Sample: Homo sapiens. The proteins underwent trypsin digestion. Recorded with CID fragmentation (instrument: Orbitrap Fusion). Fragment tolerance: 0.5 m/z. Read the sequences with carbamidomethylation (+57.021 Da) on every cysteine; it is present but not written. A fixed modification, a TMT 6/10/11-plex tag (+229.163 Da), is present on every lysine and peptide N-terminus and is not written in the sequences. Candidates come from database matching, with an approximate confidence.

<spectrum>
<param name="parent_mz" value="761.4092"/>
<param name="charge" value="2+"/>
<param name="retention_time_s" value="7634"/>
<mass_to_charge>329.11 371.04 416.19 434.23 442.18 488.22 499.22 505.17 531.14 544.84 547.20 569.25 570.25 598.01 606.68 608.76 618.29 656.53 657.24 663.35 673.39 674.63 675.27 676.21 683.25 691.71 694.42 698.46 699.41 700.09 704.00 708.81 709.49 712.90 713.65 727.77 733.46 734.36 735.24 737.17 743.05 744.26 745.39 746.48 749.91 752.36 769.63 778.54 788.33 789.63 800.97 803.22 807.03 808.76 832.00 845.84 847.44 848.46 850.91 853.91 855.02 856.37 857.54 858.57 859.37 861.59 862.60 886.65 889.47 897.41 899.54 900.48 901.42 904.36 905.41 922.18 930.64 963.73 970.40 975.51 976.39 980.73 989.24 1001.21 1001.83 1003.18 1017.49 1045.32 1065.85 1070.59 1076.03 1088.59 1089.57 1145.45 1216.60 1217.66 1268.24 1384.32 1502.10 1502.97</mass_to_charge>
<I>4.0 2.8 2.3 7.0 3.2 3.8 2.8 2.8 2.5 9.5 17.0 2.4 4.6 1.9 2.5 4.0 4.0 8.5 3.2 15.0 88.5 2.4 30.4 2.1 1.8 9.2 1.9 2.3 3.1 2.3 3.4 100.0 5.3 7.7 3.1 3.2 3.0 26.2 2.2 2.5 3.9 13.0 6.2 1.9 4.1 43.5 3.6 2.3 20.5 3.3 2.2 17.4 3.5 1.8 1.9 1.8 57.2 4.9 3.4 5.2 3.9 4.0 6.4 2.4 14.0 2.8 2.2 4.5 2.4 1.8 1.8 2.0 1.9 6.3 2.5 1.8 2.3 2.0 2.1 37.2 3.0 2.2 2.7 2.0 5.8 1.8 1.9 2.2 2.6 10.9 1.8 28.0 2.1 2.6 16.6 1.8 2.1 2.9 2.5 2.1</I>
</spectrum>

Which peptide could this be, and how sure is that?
{"FQSAAIGALQEAS": "high"}

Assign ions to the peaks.
847.44: b6 | 752.36: precursor-H2O 2+ | 975.51: b8 | 675.27: y7 | 1088.59: b9 | 734.36: b5 | 788.33: y8 | 547.20: y5 | 1216.60: b10 | 663.35: b4 | 859.37: y9 | 1070.59: b9-H2O | 434.23: y4 | 848.46: b6 13C | 618.29: y6 | 488.22: b2-NH3 | 657.24: y7-H2O | 976.39: b8 13C | 505.17: b2 | 1145.45: y12 | 416.19: y4-H2O | 735.24: b5 13C | 1089.57: b9 13C | 676.21: y7 13C | 1217.66: b10 13C

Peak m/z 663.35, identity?
That's b4 at m/z 663.35, in other words the first 4 residues (FQSA), charge 1+.